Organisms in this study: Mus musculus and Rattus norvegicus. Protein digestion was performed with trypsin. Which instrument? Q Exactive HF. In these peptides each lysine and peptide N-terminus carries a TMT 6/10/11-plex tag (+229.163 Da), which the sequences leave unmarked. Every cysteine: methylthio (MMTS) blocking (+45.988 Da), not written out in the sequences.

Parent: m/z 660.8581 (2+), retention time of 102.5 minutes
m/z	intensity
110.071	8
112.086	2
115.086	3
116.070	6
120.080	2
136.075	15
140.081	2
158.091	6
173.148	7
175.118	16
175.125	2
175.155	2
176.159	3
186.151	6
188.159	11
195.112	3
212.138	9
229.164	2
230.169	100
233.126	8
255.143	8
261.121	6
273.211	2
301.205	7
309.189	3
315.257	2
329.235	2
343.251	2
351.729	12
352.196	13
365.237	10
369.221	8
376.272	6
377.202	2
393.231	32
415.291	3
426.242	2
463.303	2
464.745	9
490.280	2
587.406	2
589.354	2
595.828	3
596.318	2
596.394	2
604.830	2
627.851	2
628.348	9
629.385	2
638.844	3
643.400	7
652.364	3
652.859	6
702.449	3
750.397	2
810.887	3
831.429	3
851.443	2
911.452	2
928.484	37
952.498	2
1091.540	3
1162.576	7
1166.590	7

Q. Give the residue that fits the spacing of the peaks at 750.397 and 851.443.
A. Gap: 101.046 | Match: threonine (T) | Residue mass: 101.048

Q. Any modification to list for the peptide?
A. No.

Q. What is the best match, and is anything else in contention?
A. YPPYTTPPR
Estimated confidence: 99%

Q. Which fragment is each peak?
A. immonium R-17 (112.086), immonium Y (136.075), y1-17 (158.091), y1 (175.118), cleaved tag (230.169), y2-17 (255.143), y3-17 (352.196), a1 (365.237), y3 (369.221), b1 (393.231), y8^2 (464.745), b2 (490.280), b4 (750.397), y7 (831.429), b5 (851.443), y8-17 (911.452), y8 (928.484), b6 (952.498)

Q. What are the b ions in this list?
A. b1, b2, b4, b5 and b6.

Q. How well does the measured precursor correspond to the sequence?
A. Theory gives m/z 660.8611; the error is then -4.6 ppm.

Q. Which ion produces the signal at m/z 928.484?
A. The signal at m/z 928.484 is annotated y8: the last 8 residues (PPYTTPPR), charge 1+.